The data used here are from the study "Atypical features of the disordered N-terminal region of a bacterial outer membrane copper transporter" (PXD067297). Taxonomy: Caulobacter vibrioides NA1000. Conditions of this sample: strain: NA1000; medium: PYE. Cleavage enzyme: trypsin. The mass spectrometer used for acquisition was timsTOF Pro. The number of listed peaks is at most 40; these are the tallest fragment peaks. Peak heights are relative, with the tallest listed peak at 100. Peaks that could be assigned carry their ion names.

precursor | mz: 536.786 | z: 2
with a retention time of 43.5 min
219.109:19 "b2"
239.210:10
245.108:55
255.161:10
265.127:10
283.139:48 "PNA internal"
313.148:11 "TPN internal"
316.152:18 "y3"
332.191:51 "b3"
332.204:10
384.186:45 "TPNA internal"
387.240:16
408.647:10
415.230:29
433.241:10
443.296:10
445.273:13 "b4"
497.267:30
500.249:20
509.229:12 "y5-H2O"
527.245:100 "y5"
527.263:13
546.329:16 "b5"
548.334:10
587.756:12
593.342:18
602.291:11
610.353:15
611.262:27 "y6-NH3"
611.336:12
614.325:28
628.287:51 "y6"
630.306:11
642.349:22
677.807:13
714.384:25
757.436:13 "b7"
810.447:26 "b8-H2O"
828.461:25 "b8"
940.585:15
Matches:
* AFLLTPNAPE, probability 99%
Modifications: none
Elemental formula: C50H77N11O15
Intensity explained: 53%
Source protein: hydroxymethylpyrimidine kinase (CCNA_03331, A0A0H3CC24)
Location: 136-145
Protein's organism: Caulobacter vibrioides
Order not shown by the fragments: A1-F2, P6-N7, P9-E10